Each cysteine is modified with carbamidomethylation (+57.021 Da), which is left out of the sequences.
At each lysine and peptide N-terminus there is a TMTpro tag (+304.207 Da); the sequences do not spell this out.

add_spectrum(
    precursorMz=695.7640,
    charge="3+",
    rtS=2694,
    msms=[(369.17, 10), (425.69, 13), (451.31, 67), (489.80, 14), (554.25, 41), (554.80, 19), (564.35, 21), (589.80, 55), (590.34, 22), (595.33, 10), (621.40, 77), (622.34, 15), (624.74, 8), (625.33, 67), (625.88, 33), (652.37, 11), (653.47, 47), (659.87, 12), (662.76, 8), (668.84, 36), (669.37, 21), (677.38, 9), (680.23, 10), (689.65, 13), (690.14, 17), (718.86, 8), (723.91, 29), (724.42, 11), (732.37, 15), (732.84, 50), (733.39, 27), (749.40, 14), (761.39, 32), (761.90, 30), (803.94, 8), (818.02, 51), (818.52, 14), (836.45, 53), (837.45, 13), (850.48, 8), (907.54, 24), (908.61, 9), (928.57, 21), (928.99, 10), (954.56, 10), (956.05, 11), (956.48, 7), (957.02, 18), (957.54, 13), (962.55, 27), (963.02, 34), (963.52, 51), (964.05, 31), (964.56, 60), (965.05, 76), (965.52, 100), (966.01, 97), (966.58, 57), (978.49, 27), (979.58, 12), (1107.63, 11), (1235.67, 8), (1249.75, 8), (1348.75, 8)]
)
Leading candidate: KIQEAASQGLK - very high
Formula: C74[13C]21H164N18[15N]6O26 | Calculated monoisotopic mass: 2084.2775 Da | Error: -3.5 ppm | Intensity explained: 46% | Neutral mass: 2084.270 Da | Residues whose order the peaks leave open: none
Assigned peaks:
b1++: 369.17
b2++: 425.69
y1: 451.31
y7++ or b3++: 489.80
y8++: 554.25
y2: 564.35
b5++: 589.80
y3: 621.40
y3 isotope: 622.34
b6++: 625.33
b7-H2O++: 659.87
b7++: 668.84
b8-H2O++: 723.91
y4-NH3: 732.37
b8++: 732.84
y4: 749.40
b9++: 761.39
b10++: 818.02
y5: 836.45
y5 isotope: 837.45
b2: 850.48
y6: 907.54
y6 isotope: 908.61
y7: 978.49
y7 isotope: 979.58
y8 or b4: 1107.63
y9: 1235.67
b6: 1249.75
y10: 1348.75

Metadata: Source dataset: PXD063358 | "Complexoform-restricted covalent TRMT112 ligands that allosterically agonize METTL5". The sample was obtained from Homo sapiens. The peptides result from digestion with trypsin. Fragmentation: CID. Low-resolution MS/MS; allow 0.5 m/z on fragment masses.